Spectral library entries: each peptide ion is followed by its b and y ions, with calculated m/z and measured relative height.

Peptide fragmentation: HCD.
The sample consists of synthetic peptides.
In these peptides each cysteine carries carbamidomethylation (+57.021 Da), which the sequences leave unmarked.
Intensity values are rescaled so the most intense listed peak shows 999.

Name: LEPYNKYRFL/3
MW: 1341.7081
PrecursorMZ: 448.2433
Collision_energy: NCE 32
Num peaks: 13
132.102 81 y1
243.134 290 b2
279.170 41 y2
363.719 25 y5 2+
420.740 168 y6 2+
435.271 154 y3
502.272 232 y7 2+
550.798 713 y8 2+
598.335 575 y4
606.314 194 b9 2+
726.430 401 y5
840.473 999 y6
1003.536 567 y7

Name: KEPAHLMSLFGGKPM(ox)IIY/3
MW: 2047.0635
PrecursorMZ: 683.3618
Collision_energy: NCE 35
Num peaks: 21
182.081 999 y1
258.145 126 b2
282.150 201 b5 2+
295.165 248 y2
338.692 184 b6 2+
404.213 83 b7 2+
426.235 52 b4
447.729 170 b8 2+
504.271 87 b9 2+
563.294 260 b5
577.805 57 b10 2+
652.337 137 y5
676.378 117 b6
747.400 111 b14 2+
807.418 44 b7
877.460 65 b16 2+
894.475 178 y8
1007.534 88 b9
1041.544 63 y9
1154.603 150 b10
1154.628 150 y10

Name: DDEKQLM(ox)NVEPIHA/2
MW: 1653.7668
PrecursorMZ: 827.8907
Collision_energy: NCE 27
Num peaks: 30
227.114 999 y2
231.061 61 b2
340.198 48 y3
360.104 96 b3
437.251 768 y4
488.199 90 b4
495.713 16 b8 2+
545.248 32 b9 2+
566.293 223 y5
584.295 13 y10 2+
609.769 35 b10 2+
616.257 183 b5
648.342 177 y11 2+
658.295 34 b11 2+
665.362 60 y6
712.864 376 y12 2+
729.341 165 b6
770.377 121 y13 2+
779.405 171 y7
783.367 325 b13 2+
876.377 79 b7
926.440 186 y8
990.420 36 b8
1039.524 192 y9
1089.488 96 b9
1167.583 138 y10
1218.531 194 b10
1295.678 12 y11
1315.583 9 b11
1428.667 55 b12

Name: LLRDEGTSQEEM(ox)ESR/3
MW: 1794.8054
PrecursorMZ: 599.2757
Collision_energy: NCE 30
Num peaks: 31
175.119 139 y1
227.175 36 b2
262.151 360 y2
269.618 37 y4 2+
314.177 20 b5 2+
334.139 58 y5 2+
342.687 41 b6 2+
383.277 52 b3
391.194 337 y3
393.211 124 b7 2+
398.661 19 y6 2+
436.727 97 b8 2+
462.690 99 y7 2+
498.303 82 b4
500.757 116 b9 2+
506.206 70 y8 2+
538.229 518 y4
565.278 134 b10 2+
627.346 148 b5
629.799 47 b11 2+
667.272 819 y5
684.367 371 b6
785.415 699 b7
796.314 999 y6
841.868 36 y14 2+
872.447 400 b8
924.373 199 y7
1000.506 206 b9
1011.405 93 y8
1129.548 87 b10
1258.591 23 b11

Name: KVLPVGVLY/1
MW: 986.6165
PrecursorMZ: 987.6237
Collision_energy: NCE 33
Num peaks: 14
182.081 29 y1
228.171 78 b2
295.165 223 y2
341.255 357 b3
394.234 13 y3
438.307 612 b4
451.255 39 y4
537.376 231 b5
550.324 17 y5
594.397 198 b6
647.376 999 y6
693.466 572 b7
760.460 283 y7
806.550 304 b8

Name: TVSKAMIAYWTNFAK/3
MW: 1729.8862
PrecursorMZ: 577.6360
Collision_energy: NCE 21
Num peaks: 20
147.113 53 y1
201.123 219 b2
218.150 24 y2
366.210 17 b7 2+
383.698 183 y6 2+
401.728 131 b8 2+
465.229 264 y7 2+
479.261 78 y4
483.260 50 b9 2+
500.748 51 y8 2+
576.299 29 b10 2+
580.309 478 y5
618.328 116 b6
731.412 164 b7
765.892 568 y13 2+
766.388 999 y6
802.449 430 b8
929.452 296 y7
965.512 256 b9
1000.489 115 y8

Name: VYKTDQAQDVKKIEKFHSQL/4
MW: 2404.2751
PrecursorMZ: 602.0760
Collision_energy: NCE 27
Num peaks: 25
132.102 324 y1
263.139 183 b2
368.187 419 b6 2+
403.706 52 b7 2+
467.735 62 b8 2+
484.251 73 y4
533.967 84 y13 3+
557.646 53 y14 3+
592.328 105 b15 3+
600.332 122 y15 3+
629.369 152 y10 2+
631.320 73 y5
672.357 327 y17 3+
678.904 160 y11 2+
715.055 999 y18 3+
716.048 265 b18 3+
736.417 312 y12 2+
758.734 151 b19 3+
759.415 247 y6
769.409 460 y19 3+
800.446 173 y13 2+
835.965 124 y14 2+
957.508 72 y16 2+
1001.541 83 y8
1008.031 143 y17 2+

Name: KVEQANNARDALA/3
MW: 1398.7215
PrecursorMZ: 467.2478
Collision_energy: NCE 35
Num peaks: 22
203.139 65 y2
228.171 66 b2
243.140 17 b4 2+
278.658 6 b5 2+
335.680 5 b6 2+
357.213 64 b3
392.701 15 b7 2+
428.220 8 b8 2+
485.272 75 b4
506.270 35 b9 2+
545.304 95 y5
556.309 64 b5
563.784 666 b10 2+
599.302 999 b11 2+
616.341 79 y6
655.844 186 b12 2+
670.352 25 b6
730.384 79 y7
784.395 18 b7
844.427 19 y8
915.464 4 y9
1197.597 15 b11

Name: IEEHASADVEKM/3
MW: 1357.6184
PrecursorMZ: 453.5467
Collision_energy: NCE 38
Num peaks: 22
150.058 335 y1
243.134 115 b2
255.121 106 b4 2+
278.153 999 y2
290.640 34 b5 2+
334.156 49 b6 2+
372.177 23 b3
390.184 32 y7 2+
407.196 223 y3
427.188 42 b8 2+
494.232 105 y9 2+
506.264 118 y4
509.235 221 b4
580.273 154 b5
621.291 82 y5
623.274 23 y11 2+
667.305 47 b6
692.328 124 y6
779.360 89 y7
850.398 126 y8
853.369 201 b8
987.456 22 y9

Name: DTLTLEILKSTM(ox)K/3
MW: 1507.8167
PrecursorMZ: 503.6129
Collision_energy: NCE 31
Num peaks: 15
147.113 194 y1
217.082 486 b2
294.148 61 y2
395.196 80 y3
418.749 100 y7 2+
482.228 195 y4
483.270 234 y8 2+
539.812 499 y9 2+
590.336 999 y10 2+
610.323 239 y5
646.878 594 y11 2+
723.407 373 y6
836.491 304 y7
965.534 325 y8
1078.618 100 y9

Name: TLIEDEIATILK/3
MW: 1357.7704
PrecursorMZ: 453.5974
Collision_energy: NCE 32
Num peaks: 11
147.113 207 y1
187.144 999 y3 2+
215.139 675 b2
260.197 199 y2
328.223 57 b3
373.281 29 y3
457.266 48 b4
474.329 53 y4
545.366 121 y5
572.293 112 b5
701.335 26 b6

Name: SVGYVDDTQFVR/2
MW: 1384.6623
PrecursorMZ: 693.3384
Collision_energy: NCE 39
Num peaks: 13
175.119 498 y1
187.108 733 b2
244.129 579 b3
274.187 109 y2
407.193 52 b4
421.256 145 y3
549.314 134 y4
650.362 979 y5
765.389 643 y6
880.416 999 y7
979.484 793 y8
1142.548 129 y9
1199.569 741 y10

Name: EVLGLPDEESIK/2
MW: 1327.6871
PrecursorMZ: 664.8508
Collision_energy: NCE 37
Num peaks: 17
147.113 125 y1
229.118 540 b2
260.197 57 y2
342.202 46 b3
347.229 270 y3
399.224 122 b4
409.201 231 y7 2+
465.743 11 y8 2+
476.271 155 y4
512.308 5 b5
605.314 239 y5
720.341 106 y6
817.394 999 y7
930.478 59 y8
987.499 206 y9
1100.583 113 y10
1199.652 2 y11